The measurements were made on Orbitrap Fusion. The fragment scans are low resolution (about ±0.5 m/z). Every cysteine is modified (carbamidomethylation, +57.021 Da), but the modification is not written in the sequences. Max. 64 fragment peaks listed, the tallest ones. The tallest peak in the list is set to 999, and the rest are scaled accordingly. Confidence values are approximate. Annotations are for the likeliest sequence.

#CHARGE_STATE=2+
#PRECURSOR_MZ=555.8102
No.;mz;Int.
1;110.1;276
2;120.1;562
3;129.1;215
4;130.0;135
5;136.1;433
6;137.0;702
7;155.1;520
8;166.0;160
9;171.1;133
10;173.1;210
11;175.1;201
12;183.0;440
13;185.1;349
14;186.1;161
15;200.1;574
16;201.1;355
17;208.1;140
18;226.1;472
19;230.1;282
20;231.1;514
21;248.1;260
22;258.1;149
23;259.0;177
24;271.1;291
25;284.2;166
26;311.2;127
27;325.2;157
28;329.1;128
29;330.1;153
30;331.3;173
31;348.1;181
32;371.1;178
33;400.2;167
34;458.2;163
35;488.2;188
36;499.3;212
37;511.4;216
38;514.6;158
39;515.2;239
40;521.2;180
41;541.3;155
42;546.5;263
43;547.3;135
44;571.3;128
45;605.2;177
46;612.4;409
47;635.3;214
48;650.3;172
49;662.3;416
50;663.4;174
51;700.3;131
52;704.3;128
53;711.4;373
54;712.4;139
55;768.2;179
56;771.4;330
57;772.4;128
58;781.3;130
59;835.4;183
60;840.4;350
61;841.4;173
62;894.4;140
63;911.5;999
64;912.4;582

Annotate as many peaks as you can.
mz,ion
185.1,y(1)+ +R(+10)
284.2,y(2)+ +V
371.1,y(3)+ +S
499.3,y(4)+ +Q
612.4,y(5)+ +L
711.4,y(6)+ +V
840.4,y(7)+ +E
911.5,y(8)+ +A
200.1,b(2)+ +AQ
271.1,b(3)+ +A
400.2,b(4)+ +E
894.4,y(8)-NH3+
183.0,b(2)-NH3+
712.4,y(6)+ isotope
841.4,y(7)+ isotope
912.4,y(8)+ isotope

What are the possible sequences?
AQAEVLQSVR(+10)
Confidence: very strong

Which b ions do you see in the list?
b2, b3 and b4.

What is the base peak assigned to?
You are looking at y(8)+ at m/z 911.5, which corresponds to the last 8 residues (AEVLQSVR), charge 1+.